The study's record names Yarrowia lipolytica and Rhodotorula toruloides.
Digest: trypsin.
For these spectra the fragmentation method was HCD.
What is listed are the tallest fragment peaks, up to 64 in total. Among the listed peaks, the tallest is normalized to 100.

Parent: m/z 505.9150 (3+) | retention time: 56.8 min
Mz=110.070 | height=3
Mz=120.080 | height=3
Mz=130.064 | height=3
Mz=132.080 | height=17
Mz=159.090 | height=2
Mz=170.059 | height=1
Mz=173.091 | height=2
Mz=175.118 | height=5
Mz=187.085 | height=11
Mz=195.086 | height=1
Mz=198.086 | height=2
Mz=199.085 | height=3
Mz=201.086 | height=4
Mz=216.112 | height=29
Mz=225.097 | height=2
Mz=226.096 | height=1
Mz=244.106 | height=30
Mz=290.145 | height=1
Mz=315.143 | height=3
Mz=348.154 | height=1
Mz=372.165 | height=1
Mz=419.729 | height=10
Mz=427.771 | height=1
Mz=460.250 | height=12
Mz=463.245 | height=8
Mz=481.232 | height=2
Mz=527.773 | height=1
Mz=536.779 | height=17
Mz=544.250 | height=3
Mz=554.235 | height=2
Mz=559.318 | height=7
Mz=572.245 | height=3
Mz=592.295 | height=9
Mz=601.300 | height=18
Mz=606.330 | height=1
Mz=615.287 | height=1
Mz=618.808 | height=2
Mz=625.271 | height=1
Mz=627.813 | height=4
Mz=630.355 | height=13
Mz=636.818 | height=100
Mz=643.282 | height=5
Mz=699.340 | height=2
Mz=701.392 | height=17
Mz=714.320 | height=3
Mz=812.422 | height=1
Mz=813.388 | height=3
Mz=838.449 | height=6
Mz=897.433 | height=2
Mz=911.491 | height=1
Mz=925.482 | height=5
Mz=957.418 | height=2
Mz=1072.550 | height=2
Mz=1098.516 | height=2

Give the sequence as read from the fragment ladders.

A neutral mass of 1514.723 Da follows from the precursor at m/z 505.9150 with charge 3+.

The y ladder begins at 19.018 (water plus a proton) and is read from the C-terminus:
y1 175.118: +156.100 = R
y2 290.145: +115.027 = D
y4 460.250: +170.105 = a gap that fits A + V, or G + L/I (order open)
y5 559.318: +99.068 = V
y6 630.355: +71.037 = A
y7 701.392: +71.037 = A
y8 838.449: +137.057 = H
y9 925.482: +87.033 = S
y10 1072.550: +147.068 = F
Gap from the last y ion to MH+: 443.18 = residues left unassigned

b-ion ladder, read starting at the N-terminus, from a single proton (1.007):
b2 244.106: +243.099 = a gap that fits D + Q, or E + N, or G + W (order open)
b3 315.143: +71.037 = A
b ion 957.418: +642.275 = residues left unassigned

Across the two ladders, b 315.143 to the complement of y 1072.550: 129.04 = E

That gives [243.099]AEFSHAAV[170.105]DR; these steps do not settle the rest.

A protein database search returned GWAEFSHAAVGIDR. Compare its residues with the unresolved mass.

- GW: calculated 243.101, observed 243.099
- GI: calculated 170.106, observed 170.105
The peptide's calculated mass is 1514.727 Da.

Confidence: almost certain, 99%
Labelled peaks: immonium H 110.070 | immonium F 120.080 | immonium W 159.090 | internal-AE-CO 173.091 | y(1) 175.118 | internal-AE 201.086 | a(2) 216.112 | internal-SH 225.097 | b(2)-H2O 226.096 | b(2) 244.106 | y(2) 290.145 | b(3) 315.143 | internal-AEF 348.154 | internal-FSH 372.165 | y(8)++ 419.729 | y(4) 460.250 | y(9)++ 463.245 | y(10)-H2O++ 527.773 | y(10)++ 536.779 | y(5) 559.318 | y(11)-H2O++ 592.295 | y(11)++ 601.300 | y(12)-H2O++ 627.813 | y(6) 630.355 | y(12)++ 636.818 | y(7) 701.392 | y(8) 838.449 | y(9) 925.482 | b(9) 957.418 | y(10) 1072.550